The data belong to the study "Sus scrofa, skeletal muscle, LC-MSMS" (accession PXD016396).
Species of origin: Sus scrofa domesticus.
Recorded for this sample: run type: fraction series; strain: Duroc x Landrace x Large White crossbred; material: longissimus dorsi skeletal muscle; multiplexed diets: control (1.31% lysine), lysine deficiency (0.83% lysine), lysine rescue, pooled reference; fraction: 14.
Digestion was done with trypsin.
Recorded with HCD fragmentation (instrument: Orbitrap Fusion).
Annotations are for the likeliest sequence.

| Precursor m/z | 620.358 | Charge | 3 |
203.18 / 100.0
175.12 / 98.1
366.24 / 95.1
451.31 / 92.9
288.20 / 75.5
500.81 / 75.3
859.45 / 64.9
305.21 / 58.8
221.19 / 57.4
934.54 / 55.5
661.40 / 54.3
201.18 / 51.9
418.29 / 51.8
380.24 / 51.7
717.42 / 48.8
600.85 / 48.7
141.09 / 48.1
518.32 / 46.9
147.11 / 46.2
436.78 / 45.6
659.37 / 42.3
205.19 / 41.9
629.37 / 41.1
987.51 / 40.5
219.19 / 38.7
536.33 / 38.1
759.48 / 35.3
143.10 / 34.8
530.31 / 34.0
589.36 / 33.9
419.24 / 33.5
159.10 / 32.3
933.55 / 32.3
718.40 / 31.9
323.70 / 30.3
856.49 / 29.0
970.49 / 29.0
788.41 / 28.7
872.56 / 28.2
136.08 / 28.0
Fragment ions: y1 +R 175.12 | y2 +L 288.20 | y5 +IEE 659.37 | y6 +E 788.41 | y7 +A 859.45 | y8 +Q 987.51 | b3^2 +(itraq8)-RAN 323.70 | b4 +L 759.48 | b4^2 380.24 | b5 +L 872.56 | b5^2 436.78 | b6^2 +Q 500.81 | b7^2 +A 536.33 | b8^2 +E 600.85 | y8-NH3 970.49 | b3-NH3 629.37
Ranked matches: {"(itraq8)-RANLLQAEIEELR": 0.99}
Chemical formula: C73[13C]7H139N24[15N]O25
Monoisotopic mass: 1858.0579 Da
Intensity explained: 40%
Precursor neutral mass: 1858.052 Da
Stretches of unproven order: R1-N3, I9-E11